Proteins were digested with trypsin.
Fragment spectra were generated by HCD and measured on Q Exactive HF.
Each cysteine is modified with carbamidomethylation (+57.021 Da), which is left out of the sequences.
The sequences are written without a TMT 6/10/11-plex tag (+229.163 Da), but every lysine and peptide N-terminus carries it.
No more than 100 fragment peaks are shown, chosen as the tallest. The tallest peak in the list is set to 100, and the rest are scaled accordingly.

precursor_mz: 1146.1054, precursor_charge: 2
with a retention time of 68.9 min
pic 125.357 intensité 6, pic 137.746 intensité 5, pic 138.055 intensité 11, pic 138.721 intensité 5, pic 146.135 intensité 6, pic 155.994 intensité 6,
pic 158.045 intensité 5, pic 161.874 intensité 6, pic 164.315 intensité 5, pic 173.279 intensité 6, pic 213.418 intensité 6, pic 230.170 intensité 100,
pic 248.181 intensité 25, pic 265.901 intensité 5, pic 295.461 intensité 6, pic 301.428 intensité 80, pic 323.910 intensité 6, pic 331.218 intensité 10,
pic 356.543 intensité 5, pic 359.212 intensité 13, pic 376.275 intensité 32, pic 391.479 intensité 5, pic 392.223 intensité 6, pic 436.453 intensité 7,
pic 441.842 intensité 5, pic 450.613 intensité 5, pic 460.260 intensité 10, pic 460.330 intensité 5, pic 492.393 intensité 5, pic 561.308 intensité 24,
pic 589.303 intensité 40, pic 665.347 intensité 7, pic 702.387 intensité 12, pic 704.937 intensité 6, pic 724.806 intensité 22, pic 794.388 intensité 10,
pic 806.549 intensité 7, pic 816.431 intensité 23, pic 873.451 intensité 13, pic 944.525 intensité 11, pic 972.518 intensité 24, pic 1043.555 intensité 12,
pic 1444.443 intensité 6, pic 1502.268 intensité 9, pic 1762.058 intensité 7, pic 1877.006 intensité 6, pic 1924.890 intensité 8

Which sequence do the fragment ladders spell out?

Since the precursor at m/z 1146.1054 has charge 2+, its neutral mass is 2290.196 Da.

y ladder, starting at 19.018 for water plus a proton, read from the C-terminus:
y1 376.275: +357.257 = K(+229.16)
y3 665.347: +289.072 = possibly C(+57.02) + E
y4 794.388: +129.041 = E
Intact peptide (MH+) less the final y ion: 1496.82 = an unresolved gap

We read the b series from the N-terminus, starting from a proton (1.007):
b1 359.212: +358.205 = E with the terminal +229.16
b2 460.260: +101.048 = T
b3 589.303: +129.043 = E
b4 702.387: +113.084 = L/I
b5 816.431: +114.044 = N
b6 873.451: +57.020 = G
b7 972.518: +99.067 = V
b8 1043.555: +71.037 = A

Joining the ladders at b 1043.555 and y 794.388: 454.27 = an unresolved gap

These steps get as far as ETELNGVA[gap 454.27]E[gap 289.072]K, leaving the gaps open. Leu and Ile weigh the same, so both are written L.

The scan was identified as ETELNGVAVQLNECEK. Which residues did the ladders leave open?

454.27 = VQLN (calculated 454.254)
289.072 = C[+57.0215]E (calculated 289.073)
Whole peptide: calculated 2290.188 Da, measured 2290.196.

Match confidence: 99%
Peak identities:
  230.170 tag ion
  589.303 b3
  376.275 y1
  561.308 a3
  972.518 b7
  816.431 b5
  873.451 b6
  359.212 b1
  1043.555 b8
  702.387 b4
  944.525 a7
  794.388 y4
  331.218 a1
  460.260 b2
  665.347 y3